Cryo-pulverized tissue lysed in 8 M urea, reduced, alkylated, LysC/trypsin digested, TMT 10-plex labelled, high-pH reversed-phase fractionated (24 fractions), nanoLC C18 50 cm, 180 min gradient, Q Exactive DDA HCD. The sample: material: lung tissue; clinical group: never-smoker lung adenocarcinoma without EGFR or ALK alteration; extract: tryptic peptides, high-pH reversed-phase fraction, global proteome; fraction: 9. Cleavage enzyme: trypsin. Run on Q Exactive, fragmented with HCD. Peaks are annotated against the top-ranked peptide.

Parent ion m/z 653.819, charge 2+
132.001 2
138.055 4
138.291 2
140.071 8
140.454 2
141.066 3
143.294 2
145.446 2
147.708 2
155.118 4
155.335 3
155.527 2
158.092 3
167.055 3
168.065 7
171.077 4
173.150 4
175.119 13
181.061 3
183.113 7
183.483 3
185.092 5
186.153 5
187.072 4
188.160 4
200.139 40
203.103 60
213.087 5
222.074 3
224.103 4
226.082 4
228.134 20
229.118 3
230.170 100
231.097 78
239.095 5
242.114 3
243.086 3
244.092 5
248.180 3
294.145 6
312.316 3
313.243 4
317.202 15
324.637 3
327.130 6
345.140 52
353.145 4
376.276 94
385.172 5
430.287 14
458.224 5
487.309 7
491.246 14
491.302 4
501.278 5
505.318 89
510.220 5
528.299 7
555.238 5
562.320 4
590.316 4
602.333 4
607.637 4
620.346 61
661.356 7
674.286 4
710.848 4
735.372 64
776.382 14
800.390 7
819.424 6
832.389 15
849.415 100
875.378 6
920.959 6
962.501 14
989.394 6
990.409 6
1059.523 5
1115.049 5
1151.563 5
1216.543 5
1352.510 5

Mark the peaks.
376.276: y1 +K(+229.16), 505.318: y2 +E, 620.346: y3 +D, 735.372: y4 +D, 849.415: y5 +N, 962.501: y6 +L, 231.097: b2 +TE, 345.140: b3 +N, 458.224: b4 +L, 487.309: y2-H2O, 602.333: y3-H2O, 832.389: y5-NH3, 1059.523: y7-NH3, 213.087: b2-H2O, 327.130: b3-H2O, 555.238: b5-NH3, 203.103: a2, 200.139: int NL-CO, 226.082: int EN-H2O, 228.134: int NL, 244.092: int EN, 230.170: intact tag

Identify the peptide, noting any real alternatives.
TENLNDDEK(+229.16) (prob. 0.99)

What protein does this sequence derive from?
Plastin-2 (LCP1, P13796), residues 571 to 579.

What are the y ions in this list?
y1, y2, y3, y4, y5 and y6.

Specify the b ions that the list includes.
b2, b3 and b4.

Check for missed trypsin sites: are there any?
None.